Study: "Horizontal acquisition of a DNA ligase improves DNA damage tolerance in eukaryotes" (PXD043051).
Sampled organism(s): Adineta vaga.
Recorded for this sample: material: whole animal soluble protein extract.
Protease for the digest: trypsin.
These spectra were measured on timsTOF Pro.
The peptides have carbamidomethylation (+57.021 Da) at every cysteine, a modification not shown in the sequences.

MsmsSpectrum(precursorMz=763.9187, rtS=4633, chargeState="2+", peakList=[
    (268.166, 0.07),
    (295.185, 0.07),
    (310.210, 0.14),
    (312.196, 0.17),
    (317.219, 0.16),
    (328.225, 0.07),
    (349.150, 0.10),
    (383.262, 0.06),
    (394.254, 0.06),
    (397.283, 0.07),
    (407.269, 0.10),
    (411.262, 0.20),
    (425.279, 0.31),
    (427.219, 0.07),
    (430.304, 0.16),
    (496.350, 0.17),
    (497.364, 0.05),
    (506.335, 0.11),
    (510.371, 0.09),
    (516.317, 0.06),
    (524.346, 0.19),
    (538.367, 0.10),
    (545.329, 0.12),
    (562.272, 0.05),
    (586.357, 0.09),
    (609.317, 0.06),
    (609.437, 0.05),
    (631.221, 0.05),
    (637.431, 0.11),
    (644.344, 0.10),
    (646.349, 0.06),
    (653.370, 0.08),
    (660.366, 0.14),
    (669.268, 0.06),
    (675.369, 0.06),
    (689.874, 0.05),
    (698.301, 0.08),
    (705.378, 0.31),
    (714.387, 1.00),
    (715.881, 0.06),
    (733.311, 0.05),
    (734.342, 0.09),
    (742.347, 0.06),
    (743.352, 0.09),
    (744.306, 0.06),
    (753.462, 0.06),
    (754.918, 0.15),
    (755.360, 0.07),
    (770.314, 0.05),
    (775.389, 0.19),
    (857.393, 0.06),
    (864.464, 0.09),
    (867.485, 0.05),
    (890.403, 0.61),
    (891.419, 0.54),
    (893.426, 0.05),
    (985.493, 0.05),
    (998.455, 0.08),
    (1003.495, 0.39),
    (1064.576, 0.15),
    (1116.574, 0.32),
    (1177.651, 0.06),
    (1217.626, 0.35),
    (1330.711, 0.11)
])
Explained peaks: {"b3": 310.210, "y3": 317.219, "internal-LTL": 328.225, "b4": 411.262, "internal-PLTL": 425.279, "y4": 430.304, "a5": 496.350, "b5-18": 506.335, "b5": 524.346, "y5": 545.329, "y11(2+)": 609.317, "a6": 609.437, "b6": 637.431, "y13-18(2+)": 705.378, "y13(2+)": 714.387, "parent-18(2+)": 754.918, "y7": 775.389, "b8": 867.485, "y8": 890.403, "y9-18": 985.493, "y9": 1003.495, "y10": 1116.574, "y11": 1217.626, "y12": 1330.711}
Proposed peptide: VPLTLIDDDDLGLK (99%)
Modifications: none
Chemical formula: C68H115N15O24
Monoisotopic mass: 1525.8239 Da
Precursor mass error: -0.7 ppm
Backbone bonds with an ion: 11 of 13
Residues the ladder does not order: G12-K14
Apparently also in the isolation window: NAYISIFMAPSIAK (2+), giving b3 349.150, y6 586.357, y8 864.464, y10 1064.576